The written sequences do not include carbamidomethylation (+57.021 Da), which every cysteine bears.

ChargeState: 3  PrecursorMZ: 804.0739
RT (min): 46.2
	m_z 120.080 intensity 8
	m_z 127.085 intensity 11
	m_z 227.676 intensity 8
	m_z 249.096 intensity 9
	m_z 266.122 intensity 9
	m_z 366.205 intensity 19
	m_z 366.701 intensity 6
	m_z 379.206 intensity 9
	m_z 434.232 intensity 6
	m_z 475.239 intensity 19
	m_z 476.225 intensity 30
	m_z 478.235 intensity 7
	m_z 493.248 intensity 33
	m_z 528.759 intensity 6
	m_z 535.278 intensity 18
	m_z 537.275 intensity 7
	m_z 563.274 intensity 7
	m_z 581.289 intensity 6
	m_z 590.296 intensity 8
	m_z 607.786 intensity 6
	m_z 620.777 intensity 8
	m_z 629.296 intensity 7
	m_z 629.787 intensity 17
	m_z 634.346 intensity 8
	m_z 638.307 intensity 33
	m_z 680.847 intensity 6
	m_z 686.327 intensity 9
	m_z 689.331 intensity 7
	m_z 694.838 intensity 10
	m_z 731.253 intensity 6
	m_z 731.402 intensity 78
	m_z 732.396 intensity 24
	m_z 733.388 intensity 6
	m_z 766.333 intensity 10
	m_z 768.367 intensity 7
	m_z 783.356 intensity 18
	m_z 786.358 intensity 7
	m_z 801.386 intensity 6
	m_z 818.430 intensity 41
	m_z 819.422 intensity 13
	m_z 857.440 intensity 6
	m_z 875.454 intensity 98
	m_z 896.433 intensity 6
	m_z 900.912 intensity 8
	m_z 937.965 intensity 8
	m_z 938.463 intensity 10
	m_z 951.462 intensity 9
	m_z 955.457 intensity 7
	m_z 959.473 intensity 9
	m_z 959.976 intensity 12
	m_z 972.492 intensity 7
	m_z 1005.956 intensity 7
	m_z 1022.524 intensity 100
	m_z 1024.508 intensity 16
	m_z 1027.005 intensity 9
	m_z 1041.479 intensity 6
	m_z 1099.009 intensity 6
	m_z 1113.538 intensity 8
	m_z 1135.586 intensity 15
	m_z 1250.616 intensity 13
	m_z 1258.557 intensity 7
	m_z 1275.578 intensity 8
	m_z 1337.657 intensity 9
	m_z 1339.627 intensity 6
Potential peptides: {"QHLNPPGGK(carb)TSDIFGSPVTATSR": "90%"}
Chemical formula: C103H164N32O35; Monoisotopic mass: 2409.2037 Da; Precursor error: -1.6 ppm; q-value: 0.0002; From protein: Jupiter microtubule associated homolog 2 (JPT2, Q9H910); Species: Homo sapiens; Precursor neutral mass: 2409.200 Da; Order taken from the database: Q1-H2, P6-G8, T21-R23
Marked peaks: imm F (120.080) | b2-NH3 (249.096) | b2 (266.122) | y7^2 (366.205) | b3 (379.206) | y4 (434.232) | b4-H2O (475.239) | b4-NH3 (476.225) | b9-NH3^2 (478.235) | b4 (493.248) | b10-NH3^2 (528.759) | y5 (535.278) | b10^2 (537.275) | b5 (590.296) | b12-H2O^2 (629.296) | b12-NH3^2 (629.787) | y6 (634.346) | b12^2 (638.307) | b13-NH3^2 (686.327) | b13^2 (694.838) | y7 (731.402) | b14^2 (768.367) | b8 (801.386) | y8 (818.430) | y9-H2O (857.440) | y9 (875.454) | b18^2 (938.463) | b9-NH3 (955.457) | y19^2 (959.473) | y19^2+i (959.976) | b9 (972.492) | y10 (1022.524) | b20^2 (1024.508) | y11 (1135.586) | y12 (1250.616) | b12-NH3 (1258.557) | b12 (1275.578) | y13 (1337.657)

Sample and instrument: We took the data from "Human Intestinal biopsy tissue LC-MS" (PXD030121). The sample is from Homo sapiens. Conditions of this sample: material: colon biopsy tissue; clinical group: severe ulcerative colitis; treatment: none (no infliximab history). Peptides were generated by digestion with trypsin. Acquisition: HCD on Orbitrap Exploris 480.